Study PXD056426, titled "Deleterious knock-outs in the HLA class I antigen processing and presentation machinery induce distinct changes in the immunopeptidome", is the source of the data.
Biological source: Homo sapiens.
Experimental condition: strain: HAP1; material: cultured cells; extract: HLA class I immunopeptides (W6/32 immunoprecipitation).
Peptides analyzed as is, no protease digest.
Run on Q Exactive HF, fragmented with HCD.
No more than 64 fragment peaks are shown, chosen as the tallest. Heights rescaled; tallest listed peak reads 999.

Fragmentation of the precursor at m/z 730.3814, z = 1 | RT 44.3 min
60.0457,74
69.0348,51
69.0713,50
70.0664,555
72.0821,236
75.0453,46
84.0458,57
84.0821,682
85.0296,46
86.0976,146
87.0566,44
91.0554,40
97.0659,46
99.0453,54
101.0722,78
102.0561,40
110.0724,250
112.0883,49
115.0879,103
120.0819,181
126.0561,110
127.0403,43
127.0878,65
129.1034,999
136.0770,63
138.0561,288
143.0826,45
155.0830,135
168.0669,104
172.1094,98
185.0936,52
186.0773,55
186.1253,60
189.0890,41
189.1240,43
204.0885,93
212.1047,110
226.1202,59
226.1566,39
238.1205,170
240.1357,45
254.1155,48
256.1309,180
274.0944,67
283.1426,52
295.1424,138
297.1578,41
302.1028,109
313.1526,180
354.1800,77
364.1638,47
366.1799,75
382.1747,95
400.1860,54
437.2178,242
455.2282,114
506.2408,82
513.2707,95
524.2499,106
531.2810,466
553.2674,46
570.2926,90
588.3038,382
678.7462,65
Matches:
* AAGPGTSGL, 0.95
Intensity explained: 41%
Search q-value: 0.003
Organism: Homo sapiens
Peak annotations: imm. S (60.0457) | imm. P (70.0664) | imm. L/I (86.0976) | a2 (115.0879) | b2 (143.0826) | a3 (172.1094) | y2 (189.1240) | int GPG (212.1047) | int AGP (226.1202) | int PGT-H2O (238.1205) | int PGT (256.1309) | int AGPG (283.1426) | b4 (297.1578) | int GPGT (313.1526) | b5 (354.1800) | int PGTSG (400.1860) | b6-H2O (437.2178) | b6 (455.2282) | y6-H2O (513.2707) | b7-H2O (524.2499) | y6 (531.2810) | y7-H2O (570.2926) | y7 (588.3038)